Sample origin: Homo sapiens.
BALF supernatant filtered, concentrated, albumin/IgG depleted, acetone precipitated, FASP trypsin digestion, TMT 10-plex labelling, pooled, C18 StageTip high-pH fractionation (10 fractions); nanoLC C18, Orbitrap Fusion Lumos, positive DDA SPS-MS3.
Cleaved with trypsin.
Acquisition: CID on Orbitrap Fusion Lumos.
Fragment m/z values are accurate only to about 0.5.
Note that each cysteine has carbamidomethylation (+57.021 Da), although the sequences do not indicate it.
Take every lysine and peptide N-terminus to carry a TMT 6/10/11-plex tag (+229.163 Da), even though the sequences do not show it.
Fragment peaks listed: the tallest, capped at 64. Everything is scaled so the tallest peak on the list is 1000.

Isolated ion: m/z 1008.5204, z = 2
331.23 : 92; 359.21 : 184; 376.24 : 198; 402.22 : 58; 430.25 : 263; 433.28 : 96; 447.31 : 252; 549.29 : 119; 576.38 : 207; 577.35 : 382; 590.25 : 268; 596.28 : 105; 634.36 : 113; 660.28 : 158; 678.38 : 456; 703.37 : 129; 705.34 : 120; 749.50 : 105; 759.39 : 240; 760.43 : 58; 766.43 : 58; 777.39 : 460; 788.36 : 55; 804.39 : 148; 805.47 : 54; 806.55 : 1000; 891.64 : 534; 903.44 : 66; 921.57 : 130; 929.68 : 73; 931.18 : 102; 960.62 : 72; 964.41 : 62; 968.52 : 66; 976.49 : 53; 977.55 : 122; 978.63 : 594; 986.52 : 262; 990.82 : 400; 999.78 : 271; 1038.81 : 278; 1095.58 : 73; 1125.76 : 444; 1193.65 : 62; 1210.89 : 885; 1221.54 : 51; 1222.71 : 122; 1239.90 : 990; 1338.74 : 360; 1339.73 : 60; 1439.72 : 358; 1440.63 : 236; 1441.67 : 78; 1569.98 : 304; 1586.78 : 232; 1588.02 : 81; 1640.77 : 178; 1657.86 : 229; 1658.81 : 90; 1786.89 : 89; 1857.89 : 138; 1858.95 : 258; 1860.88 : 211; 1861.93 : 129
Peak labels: y1 376.24; y2 447.31; y3 576.38; y4 705.34; y5 806.55; y6 921.57; y7 978.63; y8 1125.76; y9 1239.90; y10 1338.74; y11 1439.72; y12 1586.78; y13 1657.86; b1 359.21; b2 430.25; b3 577.35; b4 678.38; b5 777.39; b6 891.64; b7 1038.81; b8 1095.58; b9 1210.89; b12 1569.98; b13 1640.77; y5-H2O 788.36; y6-H2O 903.44; y7-H2O 960.62; y9-H2O 1221.54; y9-NH3 1222.71; b4-H2O 660.28; b5-H2O 759.39; b9-NH3 1193.65; a1 331.23; a2 402.22; a3 549.29; a5 749.50; p-H2O 2+ 999.78; b5-H2O M+1 760.43; y10 M+1 1339.73; y13 M+1 1658.81
Top hit: EAFTVNFGDTEEAK
Probability: 99%
Chemical formula: C84[13C]8H140N18[15N]2O30
Monoisotopic mass: 2015.0253 Da
Cleavages seen: 13 of 13
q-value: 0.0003
Protein's organism: Homo sapiens
Cleavage: one end was not made by the enzyme
Residues whose order the peaks leave open: none